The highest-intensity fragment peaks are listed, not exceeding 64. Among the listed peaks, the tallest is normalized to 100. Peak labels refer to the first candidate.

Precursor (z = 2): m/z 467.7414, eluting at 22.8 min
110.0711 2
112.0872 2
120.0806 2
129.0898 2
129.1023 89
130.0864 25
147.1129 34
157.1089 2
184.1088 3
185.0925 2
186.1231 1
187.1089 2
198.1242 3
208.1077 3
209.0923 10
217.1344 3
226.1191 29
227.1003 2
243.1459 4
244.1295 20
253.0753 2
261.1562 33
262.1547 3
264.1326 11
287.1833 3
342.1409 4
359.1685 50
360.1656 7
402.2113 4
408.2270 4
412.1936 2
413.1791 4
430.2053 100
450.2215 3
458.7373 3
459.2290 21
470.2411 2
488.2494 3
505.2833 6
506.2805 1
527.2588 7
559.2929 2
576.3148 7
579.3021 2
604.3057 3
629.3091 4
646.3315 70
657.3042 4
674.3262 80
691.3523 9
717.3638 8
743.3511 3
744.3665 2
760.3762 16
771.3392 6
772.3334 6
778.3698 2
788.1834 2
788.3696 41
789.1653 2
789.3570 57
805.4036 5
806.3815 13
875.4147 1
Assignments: 147.1129 = y1 +K | 261.1562 = y2 +N | 408.2270 = y3 +F | 505.2833 = y4 +P | 576.3148 = y5 +A | 778.3698 = y7 +SD | 359.1685 = b3 +RSD | 430.2053 = b4 +A | 527.2588 = b5 +P | 264.1326 = b5 2+ | 674.3262 = b6 +F | 788.3696 = b7 +N | 129.1023 = y1-H2O | 130.0864 = y1-NH3 | 243.1459 = y2-H2O | 244.1295 = y2-NH3 | 488.2494 = y4-NH3 | 559.2929 = y5-NH3 | 342.1409 = b3-NH3 | 412.1936 = b4-H2O | 413.1791 = b4-NH3 | 657.3042 = b6-NH3 | 771.3392 = b7-NH3 | 402.2113 = a4 | 646.3315 = a6 | 760.3762 = a7 | 458.7373 = p-H2O 2+ | 459.2290 = p-NH3 2+ | 112.0872 = R-NH3 immonium | 120.0806 = F immonium
Matches:
- RSDAPFNK, probability 99%
Modifications: none
Molecular formula: C40H63N13O13
Precursor mass error: +1.5 ppm
Cleavages seen: 6 of 7
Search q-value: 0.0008

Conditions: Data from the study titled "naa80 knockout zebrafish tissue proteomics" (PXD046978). The sample comes from Danio rerio. The enzyme used for digestion was trypsin. Setup: Orbitrap Exploris 480, HCD.